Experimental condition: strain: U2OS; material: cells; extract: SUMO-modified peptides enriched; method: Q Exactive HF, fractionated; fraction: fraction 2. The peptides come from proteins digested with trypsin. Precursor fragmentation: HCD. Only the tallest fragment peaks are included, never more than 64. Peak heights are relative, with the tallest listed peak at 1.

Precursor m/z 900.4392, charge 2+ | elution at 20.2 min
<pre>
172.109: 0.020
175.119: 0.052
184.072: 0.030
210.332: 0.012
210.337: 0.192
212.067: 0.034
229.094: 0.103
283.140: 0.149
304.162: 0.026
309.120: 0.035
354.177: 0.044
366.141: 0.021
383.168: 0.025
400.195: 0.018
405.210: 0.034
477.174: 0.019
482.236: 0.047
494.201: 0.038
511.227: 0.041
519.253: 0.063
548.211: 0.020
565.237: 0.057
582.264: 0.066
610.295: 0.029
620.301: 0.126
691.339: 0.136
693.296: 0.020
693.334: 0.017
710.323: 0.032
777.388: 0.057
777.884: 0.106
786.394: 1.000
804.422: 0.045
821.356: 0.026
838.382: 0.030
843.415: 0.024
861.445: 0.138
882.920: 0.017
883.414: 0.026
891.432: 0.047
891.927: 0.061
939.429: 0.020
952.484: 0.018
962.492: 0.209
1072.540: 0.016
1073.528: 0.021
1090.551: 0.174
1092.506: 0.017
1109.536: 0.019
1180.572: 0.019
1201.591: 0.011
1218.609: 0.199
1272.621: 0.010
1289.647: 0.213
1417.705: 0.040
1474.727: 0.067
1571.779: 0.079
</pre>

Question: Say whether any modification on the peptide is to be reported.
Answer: No, none.

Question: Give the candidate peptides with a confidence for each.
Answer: NNPGQAQQTGLATNTER
Probability: 99%

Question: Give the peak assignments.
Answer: 175.119: y1 +R | 304.162: y2 +E | 405.210: y3 +T | 519.253: y4 +N | 620.301: y5 +T | 691.339: y6 +A | 804.422: y7 +L | 861.445: y8 +G | 962.492: y9 +T | 1090.551: y10 +Q | 1218.609: y11 +Q | 1289.647: y12 +A | 1417.705: y13 +Q | 1474.727: y14 +G | 1571.779: y15 +P | 786.394: y15^2+ | 843.415: y16^2+ +N | 229.094: b2 +NN | 383.168: b4 +PG | 511.227: b5 +Q | 582.264: b6 +A | 710.323: b7 +Q | 838.382: b8 +Q | 939.429: b9 +T | 1109.536: b11 +GL | 1180.572: b12 +A | 1072.540: y10-18 | 1073.528: y10-17 | 1201.591: y11-17 | 1272.621: y12-17 | 777.388: y15-18^2+ | 777.884: y15-17^2+ | 212.067: b2-17 | 309.120: b3-17 | 366.141: b4-17 | 494.201: b5-17 | 565.237: b6-17 | 693.296: b7-17 | 821.356: b8-17 | 1092.506: b11-17 | 891.432: parent-18^2+ | 891.927: parent-17^2+ | 283.140: PGQ internal | 354.177: PGQA internal | 482.236: PGQAQ internal | 610.295: PGQAQQ internal

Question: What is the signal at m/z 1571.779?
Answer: m/z 1571.779 is assigned as y15, that is, the last 15 residues (PGQAQQTGLATNTER), charge 1+.